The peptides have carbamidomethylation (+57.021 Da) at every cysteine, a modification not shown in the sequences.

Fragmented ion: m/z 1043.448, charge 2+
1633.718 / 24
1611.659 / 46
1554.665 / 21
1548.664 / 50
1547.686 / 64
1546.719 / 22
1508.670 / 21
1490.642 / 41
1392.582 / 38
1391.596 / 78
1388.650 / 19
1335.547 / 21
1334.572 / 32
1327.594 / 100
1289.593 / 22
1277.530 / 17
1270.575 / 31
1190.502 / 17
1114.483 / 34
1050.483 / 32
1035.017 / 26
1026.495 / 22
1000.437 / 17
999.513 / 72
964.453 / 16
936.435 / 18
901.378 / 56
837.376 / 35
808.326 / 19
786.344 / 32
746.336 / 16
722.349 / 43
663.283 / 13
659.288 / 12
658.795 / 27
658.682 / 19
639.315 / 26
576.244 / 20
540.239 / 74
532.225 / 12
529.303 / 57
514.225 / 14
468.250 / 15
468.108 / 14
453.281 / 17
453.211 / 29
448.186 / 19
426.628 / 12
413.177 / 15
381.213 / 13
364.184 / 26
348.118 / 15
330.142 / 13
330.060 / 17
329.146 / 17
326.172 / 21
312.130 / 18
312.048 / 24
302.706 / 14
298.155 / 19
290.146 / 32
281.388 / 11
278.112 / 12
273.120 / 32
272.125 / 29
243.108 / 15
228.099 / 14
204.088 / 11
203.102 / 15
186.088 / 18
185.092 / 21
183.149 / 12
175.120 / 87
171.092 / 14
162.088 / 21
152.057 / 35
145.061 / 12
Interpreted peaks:
- y1+ +R, 175.120
- y2+ +D, 290.146
- y3+ +Y, 453.211
- y4+ +S, 540.239
- y5+ +V, 639.315
- y6+ +M(+15.99), 786.344
- y7+ +D, 901.378
- y8+ +V, 1000.437
- y9+ +N, 1114.483
- y10+ +Y, 1277.530
- y11+ +G, 1334.572
- y12+ +G, 1391.596
- y13+ +Y, 1554.665
- y14+ +G, 1611.659
- b2+ +TT, 203.102
- y2-NH3+, 273.120
- y6-CH4SO+, 722.349
- y7-CH4SO+, 837.376
- y8-CH4SO+, 936.435
- y9-CH4SO+, 1050.483
- y11-CH4SO+, 1270.575
- y11-H2O++, 658.795
- y12-CH4SO+, 1327.594
- b2-H2O+, 185.092
- b3-H2O+, 272.125
- b4-H2O+, 329.146
- b6-H2O+, 514.225
- int GQG, 243.108
- int GYG, 278.112
- int SGQG, 330.142
Best candidate: TTSGQGYGGYNVDM(+15.99)VSYDR 0.99
Elemental formula: C87H128N24O34S; Monoisotopic mass: 2084.8745 Da; Source protein: Fibrinogen C-terminal domain-containing protein (CELE_Y43C5A.2, Q9XXE9); Residues: 412-430; Species: Caenorhabditis elegans; Measured neutral mass: 2084.881 Da

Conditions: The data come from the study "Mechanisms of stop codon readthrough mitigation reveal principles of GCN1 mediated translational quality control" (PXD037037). Species in the dataset: Caenorhabditis elegans and Homo sapiens. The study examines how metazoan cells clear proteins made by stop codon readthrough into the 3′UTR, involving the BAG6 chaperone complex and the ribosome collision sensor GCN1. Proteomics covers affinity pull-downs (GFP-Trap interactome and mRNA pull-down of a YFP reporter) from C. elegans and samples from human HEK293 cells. The proteins had been digested by trypsin. Fragmentation: HCD; instrument: Q Exactive HF.